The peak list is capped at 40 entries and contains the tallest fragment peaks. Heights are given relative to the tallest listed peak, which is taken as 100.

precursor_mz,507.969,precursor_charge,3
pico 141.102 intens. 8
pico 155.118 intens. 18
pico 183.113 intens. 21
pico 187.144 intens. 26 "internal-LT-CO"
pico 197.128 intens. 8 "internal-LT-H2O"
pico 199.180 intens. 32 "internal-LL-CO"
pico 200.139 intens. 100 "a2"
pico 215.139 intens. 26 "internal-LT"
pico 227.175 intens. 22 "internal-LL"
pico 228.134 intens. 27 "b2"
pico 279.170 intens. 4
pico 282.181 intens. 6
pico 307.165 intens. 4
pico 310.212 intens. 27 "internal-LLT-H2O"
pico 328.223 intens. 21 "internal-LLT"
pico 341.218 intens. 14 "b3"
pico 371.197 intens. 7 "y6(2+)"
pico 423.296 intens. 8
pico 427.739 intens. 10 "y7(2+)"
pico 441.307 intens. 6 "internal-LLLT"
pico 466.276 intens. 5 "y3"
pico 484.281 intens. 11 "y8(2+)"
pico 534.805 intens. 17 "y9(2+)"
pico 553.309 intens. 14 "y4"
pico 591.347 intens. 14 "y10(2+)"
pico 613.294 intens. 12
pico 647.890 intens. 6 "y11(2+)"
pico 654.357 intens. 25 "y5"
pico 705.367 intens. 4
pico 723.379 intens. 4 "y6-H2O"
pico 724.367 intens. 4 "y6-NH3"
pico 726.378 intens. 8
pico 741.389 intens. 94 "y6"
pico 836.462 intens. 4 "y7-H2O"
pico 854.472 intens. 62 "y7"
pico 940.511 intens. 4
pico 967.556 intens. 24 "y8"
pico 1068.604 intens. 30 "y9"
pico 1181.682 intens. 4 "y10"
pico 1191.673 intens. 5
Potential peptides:
- NLLLTLLSTSYRK [0.99]
Formula: C69H120N18O20
Theoretical neutral mass: 1520.8926 Da
Matched intensity: 86%
Cleavages seen: 9 of 12
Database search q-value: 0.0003
Precursor neutral mass: 1520.885 Da
Peptide ends: one end was not made by the enzyme
Stretches of unproven order: N1-L2, Y11-K13

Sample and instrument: Digestion enzyme: trypsin. MS2 spectra: HCD, acquired on Orbitrap Exploris 480.